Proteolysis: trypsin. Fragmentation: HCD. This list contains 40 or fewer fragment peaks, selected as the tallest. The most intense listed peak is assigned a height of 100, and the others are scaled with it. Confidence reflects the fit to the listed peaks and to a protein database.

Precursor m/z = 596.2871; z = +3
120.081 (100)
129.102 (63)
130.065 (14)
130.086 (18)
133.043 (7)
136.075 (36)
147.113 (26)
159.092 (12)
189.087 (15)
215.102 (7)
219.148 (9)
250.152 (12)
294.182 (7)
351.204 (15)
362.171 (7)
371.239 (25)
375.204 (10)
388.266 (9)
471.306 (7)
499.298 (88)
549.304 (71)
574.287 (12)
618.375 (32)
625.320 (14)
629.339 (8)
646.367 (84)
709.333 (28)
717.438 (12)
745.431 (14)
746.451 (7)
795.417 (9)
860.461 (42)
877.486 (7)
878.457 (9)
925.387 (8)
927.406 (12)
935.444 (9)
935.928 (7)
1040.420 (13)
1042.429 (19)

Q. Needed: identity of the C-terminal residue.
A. K, that is, lysine.

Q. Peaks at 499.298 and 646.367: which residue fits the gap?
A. The gap equals 147.069 and corresponds to phenylalanine (F), which has a residue mass of 147.068.

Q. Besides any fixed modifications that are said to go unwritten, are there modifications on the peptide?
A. Yes. Modification entry: dioxidation on W8 and carbamidomethylation on C9.

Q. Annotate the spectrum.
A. 120.081 F immonium; 499.298 b4; 646.367 b5; 549.304 y5; 129.102 y1-H2O; 860.461 b7; 618.375 a5; 709.333 y6; 147.113 y1; 371.239 b3; 1042.429 y8; 130.086 y1-NH3; 351.204 y3; 745.431 b6; 250.152 b4++; 159.092 W immonium; 927.406 y7; 717.438 a6; 375.204 QFV internal; 629.339 b5-NH3; 362.171 FVD internal; 133.043 C(cam) immonium; 294.182 y2; 215.102 VD internal; 471.306 a4

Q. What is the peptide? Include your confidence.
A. RTIQFVDW[Dioxidation]C[Carbamidomethyl]PTGFK
Reliability: probable, 90%

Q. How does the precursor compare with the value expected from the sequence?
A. The calculated m/z comes out at 596.2909, for an error of -6.4 ppm.